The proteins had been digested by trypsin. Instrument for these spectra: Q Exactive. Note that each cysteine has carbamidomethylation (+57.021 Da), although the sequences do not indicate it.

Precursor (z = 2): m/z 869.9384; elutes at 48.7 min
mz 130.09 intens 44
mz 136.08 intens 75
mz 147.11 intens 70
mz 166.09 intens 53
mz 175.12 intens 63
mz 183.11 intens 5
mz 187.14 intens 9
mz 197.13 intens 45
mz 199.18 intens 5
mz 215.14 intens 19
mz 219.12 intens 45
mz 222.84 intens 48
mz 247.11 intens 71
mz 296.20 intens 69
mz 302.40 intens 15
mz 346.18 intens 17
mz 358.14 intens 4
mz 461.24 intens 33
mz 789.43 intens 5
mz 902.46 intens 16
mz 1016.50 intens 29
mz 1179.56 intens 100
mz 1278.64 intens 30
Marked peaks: 147.11 (y1), 902.46 (y8), 1016.50 (y9), 1179.56 (y10), 1278.64 (y11), 215.14 (b2), 461.24 (b4), 130.09 (y1-NH3), 197.13 (b2-H2O), 296.20 (b3-H2O), 187.14 (a2), 219.12 (internal VM(ox)-CO), 247.11 (internal VM(ox)), 346.18 (internal VM(ox)V), 136.08 (Y immonium)
Match: LTVM(ox)VYNGEQQEAIK (fairly high)
Modified residues: oxidation on M4; Share of listed intensity explained: 77%; Bond coverage: 6 of 14; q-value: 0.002; Observed mass: 1737.862 Da